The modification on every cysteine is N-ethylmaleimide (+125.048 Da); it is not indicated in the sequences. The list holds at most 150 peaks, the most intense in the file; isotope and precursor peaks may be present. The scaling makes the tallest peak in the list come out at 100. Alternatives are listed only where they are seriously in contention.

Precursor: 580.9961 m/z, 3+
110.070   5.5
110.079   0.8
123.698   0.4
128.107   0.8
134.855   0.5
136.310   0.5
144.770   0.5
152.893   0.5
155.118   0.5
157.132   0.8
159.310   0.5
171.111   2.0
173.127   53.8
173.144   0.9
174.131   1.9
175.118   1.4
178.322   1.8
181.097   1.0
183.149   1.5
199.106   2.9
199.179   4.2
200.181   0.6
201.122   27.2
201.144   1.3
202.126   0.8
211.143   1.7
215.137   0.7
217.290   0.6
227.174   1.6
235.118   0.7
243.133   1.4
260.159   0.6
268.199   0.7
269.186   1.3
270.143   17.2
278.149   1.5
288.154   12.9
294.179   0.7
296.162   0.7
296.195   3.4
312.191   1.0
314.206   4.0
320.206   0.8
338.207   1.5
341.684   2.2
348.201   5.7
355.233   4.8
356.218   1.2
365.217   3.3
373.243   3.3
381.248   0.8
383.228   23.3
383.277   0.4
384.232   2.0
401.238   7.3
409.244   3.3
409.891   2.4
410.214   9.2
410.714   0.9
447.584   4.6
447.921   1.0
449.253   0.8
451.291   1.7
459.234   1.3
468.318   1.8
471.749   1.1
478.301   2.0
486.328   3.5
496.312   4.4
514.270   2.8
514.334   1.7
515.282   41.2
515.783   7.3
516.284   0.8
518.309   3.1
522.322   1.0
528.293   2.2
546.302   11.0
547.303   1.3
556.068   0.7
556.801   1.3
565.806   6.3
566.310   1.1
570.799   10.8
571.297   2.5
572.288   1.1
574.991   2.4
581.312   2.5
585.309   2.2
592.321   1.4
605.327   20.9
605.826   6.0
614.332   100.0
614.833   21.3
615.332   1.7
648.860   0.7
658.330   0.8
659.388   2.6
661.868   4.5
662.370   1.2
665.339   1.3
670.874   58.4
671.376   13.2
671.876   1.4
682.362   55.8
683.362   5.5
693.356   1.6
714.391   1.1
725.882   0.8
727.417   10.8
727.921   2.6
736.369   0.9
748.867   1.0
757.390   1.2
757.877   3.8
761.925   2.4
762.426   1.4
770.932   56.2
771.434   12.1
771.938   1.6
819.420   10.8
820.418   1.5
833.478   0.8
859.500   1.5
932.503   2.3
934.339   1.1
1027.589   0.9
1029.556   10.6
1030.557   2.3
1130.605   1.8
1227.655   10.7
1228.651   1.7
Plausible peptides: {"SLSILPTPLHPAPNQR": 0.99}
Intensity explained: 88%
Observed mass: 1739.966 Da
Order not fixed by the main ion series: S1-L2, P13-Q15
What each peak is: Imm-H 110.070; internal-PT-CO 171.111; a2 173.127; a2 isotope 174.131; y1 175.118; internal-PT-H2O 181.097; internal-LP-CO 183.149; internal-PT 199.106; internal-IL-CO 199.179; internal-IL-CO isotope 200.181; b2 201.122; b2 isotope 202.126; internal-LP 211.143; internal-IL 227.174; internal-HP 235.118; a3 260.159; b3-H2O 270.143; internal-PTP-H2O 278.149; b3 288.154; internal-LPT-H2O 294.179; internal-PTP 296.162; internal-LSI-H2O 296.195; internal-LPT 312.191; internal-LSI 314.206; y6^2+ 341.684; internal-PLH 348.201; a4 373.243; b4-H2O 383.228; b4-H2O isotope 384.232; b4 401.238; internal-LPTP 409.244; y7^2+ 410.214; y7^2+ isotope 410.714; internal-TPLH 449.253; b5-H2O 496.312; y4 514.270; y9^2+ 515.282; y9^2+ isotope 515.783; y9^2+ 2nd isotope 516.284; internal-PTPLH 546.302; internal-PTPLH isotope 547.303; y10-H2O^2+ 556.801; y10^2+ 565.806; y10^2+ isotope 566.310; prec-H2O^3+ 574.991; y5 585.309; y11-H2O^2+ 605.327; y11-H2O^2+ isotope 605.826; y11^2+ 614.332; y11^2+ isotope 614.833; y11^2+ 2nd isotope 615.332; y12-H2O^2+ 661.868; y12-H2O^2+ isotope 662.370; y6-NH3 665.339; y12^2+ 670.874; y12^2+ isotope 671.376; y12^2+ 2nd isotope 671.876; y6 682.362; y6 isotope 683.362; y13^2+ 727.417; y13^2+ isotope 727.921; y14-H2O^2+ 761.925; y14-H2O^2+ isotope 762.426; y14^2+ 770.932; y14^2+ isotope 771.434; y14^2+ 2nd isotope 771.938; y7 819.420; y7 isotope 820.418; y8 932.503; y9 1029.556; y9 isotope 1030.557; y10 1130.605; y11 1227.655; y11 isotope 1228.651

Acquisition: The study's record names Yarrowia lipolytica and Rhodotorula toruloides. Conditions of this sample: strain: IFO0880; material: cells; method: label-free data-dependent acquisition, Orbitrap Fusion Lumos. Protein digestion was performed with trypsin. MS/MS fragmentation: HCD.